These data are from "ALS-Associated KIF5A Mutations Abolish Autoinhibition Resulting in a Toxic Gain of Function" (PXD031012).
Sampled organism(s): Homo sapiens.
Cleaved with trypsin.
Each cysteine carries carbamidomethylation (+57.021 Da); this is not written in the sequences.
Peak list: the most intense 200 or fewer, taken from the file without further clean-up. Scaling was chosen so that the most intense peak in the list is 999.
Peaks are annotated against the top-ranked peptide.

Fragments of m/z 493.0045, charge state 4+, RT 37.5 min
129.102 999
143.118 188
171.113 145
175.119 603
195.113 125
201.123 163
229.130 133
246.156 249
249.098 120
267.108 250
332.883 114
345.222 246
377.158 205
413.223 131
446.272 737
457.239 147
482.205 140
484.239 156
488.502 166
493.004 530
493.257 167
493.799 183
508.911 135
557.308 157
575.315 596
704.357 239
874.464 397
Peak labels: internal GL-CO = 143.118; internal GL = 171.113; y1 = 175.119; internal TV = 201.123; y2-NH3 = 229.130; y2 = 246.156; b2-H2O = 249.098; b2 = 267.108; y3 = 345.222; b3-H2O = 377.158; y4 = 446.272; b4 = 482.205; precursor-H2O⁴⁺ = 488.502; precursor⁴⁺ = 493.004; precursor⁴⁺ 13C = 493.257; y5-H2O = 557.308; y5 = 575.315; y6 = 704.357; y8 = 874.464
Possible sequences:
#1 HEQSKQ[+0.9840]DLKGLEETVAR: 70%
#2 HEQ[+0.9840]SKQDLKGLEETVAR: 20%
Protein match: Kinesin heavy chain isoform 5A (KIF5A, Q12840)
Residues: 773-789
Neutral mass: 1967.989 Da